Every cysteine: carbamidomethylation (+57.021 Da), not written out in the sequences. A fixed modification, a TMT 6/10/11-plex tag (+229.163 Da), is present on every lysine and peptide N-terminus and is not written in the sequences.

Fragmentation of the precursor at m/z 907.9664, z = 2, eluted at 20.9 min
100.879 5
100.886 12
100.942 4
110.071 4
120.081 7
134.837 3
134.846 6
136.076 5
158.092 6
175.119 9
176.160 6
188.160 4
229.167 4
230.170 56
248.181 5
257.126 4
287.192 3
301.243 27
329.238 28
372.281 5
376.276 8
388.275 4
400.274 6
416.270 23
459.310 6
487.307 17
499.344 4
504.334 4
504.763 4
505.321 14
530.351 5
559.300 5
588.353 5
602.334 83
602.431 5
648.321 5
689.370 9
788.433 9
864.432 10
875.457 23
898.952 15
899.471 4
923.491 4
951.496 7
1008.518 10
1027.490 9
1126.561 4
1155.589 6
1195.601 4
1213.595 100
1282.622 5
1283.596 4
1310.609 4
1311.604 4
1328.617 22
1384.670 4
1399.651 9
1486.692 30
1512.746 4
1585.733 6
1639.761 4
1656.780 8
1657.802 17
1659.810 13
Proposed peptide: VSAN(+0.98)SVYGFTGAQAGR [0.99]
Modifications: deamidation on N4
Error: +1.1 ppm
Backbone bonds with an ion: 12 of 15
Protein: DNA polymerase (POLD1, A0A8V0X331)
Position in protein: 285-300
Species: Gallus gallus
Neutral mass: 1813.918 Da
Residues the ladder does not order: G11-Q13, A14-G15
Peak annotations:
100.879 5 none
100.886 12 none
100.942 4 none
110.071 4 none
120.081 7 imm F
134.837 3 none
134.846 6 none
136.076 5 imm Y
158.092 6 y1-NH3
175.119 9 y1
176.160 6 none
188.160 4 none
229.167 4 none
230.170 56 cleaved tag
248.181 5 none
257.126 4 int(GAQ)
287.192 3 none
301.243 27 a1
329.238 28 b1
372.281 5 none
376.276 8 none
388.275 4 a2
400.274 6 none
416.270 23 b2
459.310 6 a3
487.307 17 b3
499.344 4 none
504.334 4 none
504.763 4 none
505.321 14 none
530.351 5 none
559.300 5 y6
588.353 5 none
602.334 83 b4
602.431 5 none
648.321 5 none
689.370 9 b5
788.433 9 b6
864.432 10 y9
875.457 23 none
898.952 15 prec-H2O^2
899.471 4 none
923.491 4 none
951.496 7 b7
1008.518 10 b8
1027.490 9 y10
1126.561 4 y11
1155.589 6 b9
1195.601 4 none
1213.595 100 y12
1282.622 5 none
1283.596 4 none
1310.609 4 y13-H2O
1311.604 4 y13-NH3
1328.617 22 y13
1384.670 4 none
1399.651 9 y14
1486.692 30 y15
1512.746 4 b13
1585.733 6 none
1639.761 4 none
1656.780 8 none
1657.802 17 none
1659.810 13 none

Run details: The sample derives from Gallus gallus. Sample details: strain: specific-pathogen-free chicken; material: bursa of Fabricius; fraction: 5. Digest: trypsin. Fragmentation: HCD; instrument: Q Exactive Plus.